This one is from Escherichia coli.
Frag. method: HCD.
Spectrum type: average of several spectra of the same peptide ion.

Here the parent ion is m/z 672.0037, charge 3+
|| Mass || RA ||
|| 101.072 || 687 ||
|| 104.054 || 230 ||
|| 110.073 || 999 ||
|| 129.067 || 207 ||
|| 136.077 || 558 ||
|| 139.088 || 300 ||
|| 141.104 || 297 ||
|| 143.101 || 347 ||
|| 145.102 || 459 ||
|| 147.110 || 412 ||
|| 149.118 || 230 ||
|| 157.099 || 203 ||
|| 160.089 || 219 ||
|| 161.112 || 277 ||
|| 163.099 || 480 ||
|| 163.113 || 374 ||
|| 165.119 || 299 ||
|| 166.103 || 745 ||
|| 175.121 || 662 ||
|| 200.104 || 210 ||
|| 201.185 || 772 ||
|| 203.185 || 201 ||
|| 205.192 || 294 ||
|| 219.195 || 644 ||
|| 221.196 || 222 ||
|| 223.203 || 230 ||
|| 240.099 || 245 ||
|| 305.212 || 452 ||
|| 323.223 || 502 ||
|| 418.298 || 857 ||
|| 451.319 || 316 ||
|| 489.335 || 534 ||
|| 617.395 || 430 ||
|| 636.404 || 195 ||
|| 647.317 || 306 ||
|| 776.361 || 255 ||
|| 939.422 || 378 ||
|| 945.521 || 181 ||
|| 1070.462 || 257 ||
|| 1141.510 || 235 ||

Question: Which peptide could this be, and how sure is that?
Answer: [+304.2054]-LAQQQAMYESQQER
Chance of being right: 0.99

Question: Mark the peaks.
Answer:
ion	m/z
Q immonium	101.072
M immonium	104.054
Y immonium	136.077
y(1)	175.121
cleaved tag	305.212
b(1)	418.298
b(2)	489.335
b(3)	617.395
y(5)	647.317
y(6)	776.361
y(7)	939.422
y(8)	1070.462
y(9)	1141.510

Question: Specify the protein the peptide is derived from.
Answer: Probable ATP-binding protein YheS (yheS, P63389), residues 242 to 255.

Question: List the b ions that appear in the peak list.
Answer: b1, b2 and b3.

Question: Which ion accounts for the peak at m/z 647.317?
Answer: The peak at m/z 647.317 is assigned to y(5), which represents the last 5 residues (SQQER), charge 1+.